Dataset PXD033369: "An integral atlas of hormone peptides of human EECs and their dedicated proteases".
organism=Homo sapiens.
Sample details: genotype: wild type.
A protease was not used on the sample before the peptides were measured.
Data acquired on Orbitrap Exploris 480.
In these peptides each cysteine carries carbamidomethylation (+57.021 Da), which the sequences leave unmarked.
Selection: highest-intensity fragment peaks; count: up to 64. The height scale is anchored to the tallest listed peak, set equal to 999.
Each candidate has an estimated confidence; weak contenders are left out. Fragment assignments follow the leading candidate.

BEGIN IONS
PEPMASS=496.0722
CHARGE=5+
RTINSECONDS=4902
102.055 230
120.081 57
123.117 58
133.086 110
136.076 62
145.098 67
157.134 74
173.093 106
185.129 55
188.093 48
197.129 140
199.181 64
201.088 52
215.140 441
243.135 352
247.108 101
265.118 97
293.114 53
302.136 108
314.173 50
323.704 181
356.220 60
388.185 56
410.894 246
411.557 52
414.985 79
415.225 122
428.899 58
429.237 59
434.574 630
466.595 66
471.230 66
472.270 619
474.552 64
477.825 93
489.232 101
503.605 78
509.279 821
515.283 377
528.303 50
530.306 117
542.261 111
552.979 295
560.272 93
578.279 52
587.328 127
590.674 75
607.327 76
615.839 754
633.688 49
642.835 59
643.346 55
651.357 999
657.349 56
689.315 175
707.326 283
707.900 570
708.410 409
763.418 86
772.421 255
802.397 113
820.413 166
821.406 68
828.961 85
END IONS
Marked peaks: 323.704 -> y5²⁺; 530.306 -> y9²⁺; 587.328 -> y10²⁺ +N; 615.839 -> y11²⁺ +G; 410.894 -> y11³⁺; 651.357 -> y12²⁺ +A; 434.574 -> y12³⁺; 707.900 -> y13²⁺ +L; 472.270 -> y13³⁺; 772.421 -> y14²⁺ +E; 515.283 -> y14³⁺; 828.961 -> y15²⁺ +L; 552.979 -> y15³⁺; 590.674 -> y16³⁺ +I; 633.688 -> y17³⁺ +E; 293.114 -> b2 +EY; 578.279 -> b5 +LTA; 707.326 -> b6 +E; 820.413 -> b7 +I; 607.327 -> y11-NH3²⁺; 763.418 -> y14-H2O²⁺; 388.185 -> b3-H2O; 489.232 -> b4-H2O; 560.272 -> b5-H2O; 689.315 -> b6-H2O; 802.397 -> b7-H2O; 102.055 -> a1; 265.118 -> a2; 145.098 -> int(TA-CO); 157.134 -> int(LA-CO); 173.093 -> int(TA); 185.129 -> int(LA); 197.129 -> int(LT-H2O); 201.088 -> int(AE); 215.140 -> int(LT); 243.135 -> int(EI); 302.136 -> int(TAE); 314.173 -> int(AEI); 356.220 -> int(EIL); 136.076 -> Y immonium
Top candidate: EYLTAEILELAGNAARDNKKTR (0.99)
Mods: none; Share of listed intensity explained: 75%; Measured neutral mass: 2475.325 Da; Stretches of unproven order: E1-Y2, L3-A5, A14-D17, N18-R22